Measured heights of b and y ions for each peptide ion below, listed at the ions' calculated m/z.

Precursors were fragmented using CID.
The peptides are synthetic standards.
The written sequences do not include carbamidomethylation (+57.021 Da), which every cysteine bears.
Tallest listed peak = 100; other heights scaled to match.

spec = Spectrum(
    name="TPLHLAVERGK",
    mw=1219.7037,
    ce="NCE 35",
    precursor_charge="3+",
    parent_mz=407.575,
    msms=[(147.113, 4, "y1+"), (180.621, 5, "y3++"), (199.108, 10, "b2+"), (204.134, 1, "y2+"), (225.129, 1, "b4++"), (245.143, 1, "y4++"), (281.671, 7, "b5++"), (294.677, 21, "y5++"), (312.192, 4, "b3+"), (317.190, 10, "b6++"), (330.195, 9, "y6++"), (360.235, 4, "y3+"), (366.724, 3, "b7++"), (386.737, 17, "y7++"), (431.245, 3, "b8++"), (449.251, 10, "b4+"), (455.267, 40, "y8++"), (489.278, 18, "y4+"), (509.296, 2, "b9++"), (511.809, 100, "y9++"), (537.806, 9, "b10++"), (560.335, 65, "y10++"), (562.335, 5, "b5+"), (588.346, 22, "y5+"), (633.372, 5, "b6+"), (659.383, 12, "y6+"), (732.440, 1, "b7+"), (772.468, 5, "y7+"), (861.483, 1, "b8+"), (909.526, 1, "y8+")]
)

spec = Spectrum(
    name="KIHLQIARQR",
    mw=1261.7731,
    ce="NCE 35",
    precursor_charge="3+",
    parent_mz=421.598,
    msms=[(152.092, 1, "y2++"), (175.119, 22, "y1+"), (190.126, 10, "b3++"), (230.143, 1, "y3++"), (242.186, 4, "b2+"), (303.178, 3, "y2+"), (322.204, 11, "y5++"), (367.240, 3, "b6++"), (379.245, 24, "b3+"), (386.233, 11, "y6++"), (402.758, 35, "b7++"), (442.775, 20, "y7++"), (459.279, 4, "y3+"), (480.809, 5, "b8++"), (492.329, 3, "b4+"), (511.304, 94, "y8++"), (530.316, 5, "y4+"), (567.846, 100, "y9++"), (620.388, 1, "b5+"), (643.400, 4, "y5+"), (733.472, 1, "b6+"), (771.458, 1, "y6+"), (804.509, 1, "b7+"), (884.542, 1, "y7+"), (960.610, 1, "b8+")]
)

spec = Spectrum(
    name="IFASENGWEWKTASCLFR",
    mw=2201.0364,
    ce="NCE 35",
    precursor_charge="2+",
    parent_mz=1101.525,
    msms=[(322.187, 2, "y2+"), (332.197, 1, "b3+"), (419.229, 2, "b4+"), (435.271, 3, "y3+"), (548.271, 2, "b5+"), (595.302, 11, "y4+"), (662.314, 4, "b6+"), (674.820, 1, "b11++"), (682.334, 31, "y5+"), (719.336, 1, "b7+"), (742.361, 2, "y11++"), (753.371, 38, "y6+"), (770.872, 3, "y12++"), (804.378, 1, "b14++"), (854.419, 100, "y7+"), (884.393, 2, "b15++"), (905.415, 6, "b8+"), (935.931, 43, "y15++"), (971.449, 59, "y16++"), (982.514, 63, "y8+"), (1014.470, 3, "b17++"), (1034.458, 14, "b9+"), (1044.983, 11, "y17++"), (1168.593, 85, "y9+"), (1220.537, 10, "b10+"), (1297.636, 51, "y10+"), (1348.632, 7, "b11+"), (1449.680, 14, "b12+"), (1483.715, 15, "y11+"), (1520.717, 9, "b13+"), (1540.737, 28, "y12+"), (1607.749, 4, "b14+"), (1654.779, 14, "y13+"), (1767.780, 3, "b15+"), (1783.822, 3, "y14+"), (1870.854, 4, "y15+"), (1880.864, 2, "b16+"), (1941.891, 3, "y16+")]
)